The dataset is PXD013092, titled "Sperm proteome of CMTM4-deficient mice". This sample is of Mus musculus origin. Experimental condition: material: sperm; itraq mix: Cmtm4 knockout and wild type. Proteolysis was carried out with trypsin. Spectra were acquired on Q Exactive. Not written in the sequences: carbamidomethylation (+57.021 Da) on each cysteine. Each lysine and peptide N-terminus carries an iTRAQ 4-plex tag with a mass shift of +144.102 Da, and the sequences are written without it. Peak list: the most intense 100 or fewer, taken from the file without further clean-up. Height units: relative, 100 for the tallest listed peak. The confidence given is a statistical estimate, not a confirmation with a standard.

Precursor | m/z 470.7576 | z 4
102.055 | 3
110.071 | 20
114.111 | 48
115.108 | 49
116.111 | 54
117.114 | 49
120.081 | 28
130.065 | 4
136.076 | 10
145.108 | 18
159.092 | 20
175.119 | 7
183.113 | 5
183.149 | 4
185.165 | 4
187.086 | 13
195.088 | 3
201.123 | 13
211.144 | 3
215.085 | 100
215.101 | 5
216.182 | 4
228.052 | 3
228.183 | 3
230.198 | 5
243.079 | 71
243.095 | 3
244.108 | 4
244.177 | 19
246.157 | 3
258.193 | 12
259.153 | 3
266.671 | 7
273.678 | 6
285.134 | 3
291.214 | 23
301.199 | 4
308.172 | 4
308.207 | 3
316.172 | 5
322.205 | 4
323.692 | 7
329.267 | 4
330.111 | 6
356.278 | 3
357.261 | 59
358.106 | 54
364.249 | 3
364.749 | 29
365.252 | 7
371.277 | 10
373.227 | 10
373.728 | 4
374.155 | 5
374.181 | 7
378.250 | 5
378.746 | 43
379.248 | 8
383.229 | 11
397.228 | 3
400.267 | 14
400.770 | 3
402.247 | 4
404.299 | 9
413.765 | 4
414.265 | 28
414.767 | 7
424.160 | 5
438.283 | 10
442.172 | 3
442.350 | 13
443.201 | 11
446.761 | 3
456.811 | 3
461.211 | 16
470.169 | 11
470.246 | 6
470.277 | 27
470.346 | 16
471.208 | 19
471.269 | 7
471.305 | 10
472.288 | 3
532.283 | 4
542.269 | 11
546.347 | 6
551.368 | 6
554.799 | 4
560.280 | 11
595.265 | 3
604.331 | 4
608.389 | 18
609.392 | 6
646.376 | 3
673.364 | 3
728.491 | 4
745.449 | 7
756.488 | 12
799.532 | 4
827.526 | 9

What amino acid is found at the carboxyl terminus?
K = lysine.

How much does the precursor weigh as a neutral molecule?
(m/z − 1.00728) × 4 = 1879.001 Da.

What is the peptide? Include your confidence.
1. NDSVIVDTFHGLFK (prob. 0.99)

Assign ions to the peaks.
immonium H (110.071); reporter ion (114.111); reporter ion (115.108); reporter ion (116.111); reporter ion (117.114); immonium F (120.081); cleaved tag (145.108); b1 (259.153); y1 (291.214); internal HGL (308.172); y5++ (373.227); y5++ M+1 (373.728); b2 (374.181); y2 (438.283); b3-H2O (443.201); y6++ (446.761); b3 (461.211); a4 (532.283); b4-H2O (542.269); y3 (551.368); y8++ (554.799); b4 (560.280); y9++ (604.331); y4 (608.389); y4 M+1 (609.392); b5 (673.364); y5 (745.449)

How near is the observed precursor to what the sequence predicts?
The computed m/z is 470.7594; the error is therefore -3.7 ppm.

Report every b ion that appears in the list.
b1, b2, b3, b4 and b5.